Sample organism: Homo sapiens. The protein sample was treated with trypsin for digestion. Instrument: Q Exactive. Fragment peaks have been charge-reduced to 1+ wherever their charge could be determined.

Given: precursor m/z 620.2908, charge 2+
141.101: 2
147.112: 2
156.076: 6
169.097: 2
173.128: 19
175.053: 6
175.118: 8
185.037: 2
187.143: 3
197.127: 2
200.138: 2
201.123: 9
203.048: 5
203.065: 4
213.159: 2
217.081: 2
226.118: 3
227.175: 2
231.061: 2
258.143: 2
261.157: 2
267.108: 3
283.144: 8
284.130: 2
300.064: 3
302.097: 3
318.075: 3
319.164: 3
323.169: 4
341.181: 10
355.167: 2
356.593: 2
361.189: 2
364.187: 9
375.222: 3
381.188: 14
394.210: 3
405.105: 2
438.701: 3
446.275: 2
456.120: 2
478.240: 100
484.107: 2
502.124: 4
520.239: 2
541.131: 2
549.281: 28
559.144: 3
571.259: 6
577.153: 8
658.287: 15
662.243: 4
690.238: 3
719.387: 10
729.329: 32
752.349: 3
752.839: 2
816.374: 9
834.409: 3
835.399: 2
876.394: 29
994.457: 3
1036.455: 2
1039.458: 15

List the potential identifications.
SLYFASGSHDR
Confidence: 99%

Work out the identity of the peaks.
175.118 y_1 +R | 571.259 y_5 | 658.287 y_6 +S | 729.329 y_7 +A | 876.394 y_8 +F | 438.701 y_8(2+) | 1039.458 y_9 +Y | 520.239 y_9(2+) | 201.123 b_2 +SL | 364.187 b_3 +Y | 173.128 a_2